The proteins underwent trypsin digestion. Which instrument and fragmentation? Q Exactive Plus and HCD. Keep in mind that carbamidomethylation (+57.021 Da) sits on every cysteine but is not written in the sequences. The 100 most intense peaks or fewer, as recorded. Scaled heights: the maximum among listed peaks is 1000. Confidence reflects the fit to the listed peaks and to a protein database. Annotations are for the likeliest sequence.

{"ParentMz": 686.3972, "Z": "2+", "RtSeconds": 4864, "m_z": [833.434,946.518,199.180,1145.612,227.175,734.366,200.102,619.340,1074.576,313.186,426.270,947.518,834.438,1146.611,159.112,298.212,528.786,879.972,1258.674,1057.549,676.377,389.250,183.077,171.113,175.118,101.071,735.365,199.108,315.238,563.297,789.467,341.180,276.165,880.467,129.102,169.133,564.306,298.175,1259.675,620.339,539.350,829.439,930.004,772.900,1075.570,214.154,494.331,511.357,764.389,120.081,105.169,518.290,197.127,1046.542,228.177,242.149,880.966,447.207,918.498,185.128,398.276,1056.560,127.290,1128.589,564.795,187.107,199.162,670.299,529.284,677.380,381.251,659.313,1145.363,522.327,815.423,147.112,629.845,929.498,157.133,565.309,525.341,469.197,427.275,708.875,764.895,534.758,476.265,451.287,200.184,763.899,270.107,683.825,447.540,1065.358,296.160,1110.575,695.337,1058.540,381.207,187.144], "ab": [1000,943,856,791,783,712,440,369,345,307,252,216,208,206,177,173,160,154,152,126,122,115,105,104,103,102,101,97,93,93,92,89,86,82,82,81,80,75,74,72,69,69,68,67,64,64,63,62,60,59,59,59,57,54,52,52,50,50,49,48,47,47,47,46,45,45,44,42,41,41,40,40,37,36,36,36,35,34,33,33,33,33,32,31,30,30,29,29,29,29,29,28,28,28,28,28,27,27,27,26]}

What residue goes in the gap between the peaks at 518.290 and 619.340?
Observed 101.050, residue mass 101.048, matched to threonine (T).

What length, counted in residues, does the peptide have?
A total of 12 residues.

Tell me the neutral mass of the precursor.
The expression (m/z − 1.00728) × 2 evaluates to 1370.780 Da.

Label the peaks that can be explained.
175.12 = y1 +R | 276.17 = y2 +T | 389.25 = y3 +I | 518.29 = y4 +E | 619.34 = y5 +T | 734.37 = y6 +D | 833.43 = y7 +V | 946.52 = y8 +L | 1074.58 = y9 +Q | 1145.61 = y10 +A | 227.18 = b2 +LL | 298.21 = b3 +A | 426.27 = b4 +Q | 539.35 = b5 +L | 815.42 = y7-H2O | 929.50 = y8-NH3 | 1056.56 = y9-H2O | 1057.55 = y9-NH3 | 528.79 = y9-H2O 2+ | 1128.59 = y10-NH3 | 564.80 = y10-NH3 2+ | 522.33 = b5-NH3 | 199.18 = a2 | 398.28 = a4 | 511.36 = a5 | 157.13 = internal LA-CO | 185.13 = internal LA | 200.10 = internal AQ | 214.15 = internal QL-CO | 242.15 = internal QL | 313.19 = internal LAQ | 101.07 = Imm-Q | 200.18 = a2 isotope | 228.18 = b2 isotope | 427.28 = b4 isotope | 529.28 = y9-H2O 2+ isotope | 620.34 = y5 isotope | 735.37 = y6 isotope | 834.44 = y7 isotope | 947.52 = y8 isotope | 1075.57 = y9 isotope | 1146.61 = y10 isotope

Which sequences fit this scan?
1. LLAQLVDTEITR [0.99]

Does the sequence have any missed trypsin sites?
No, none.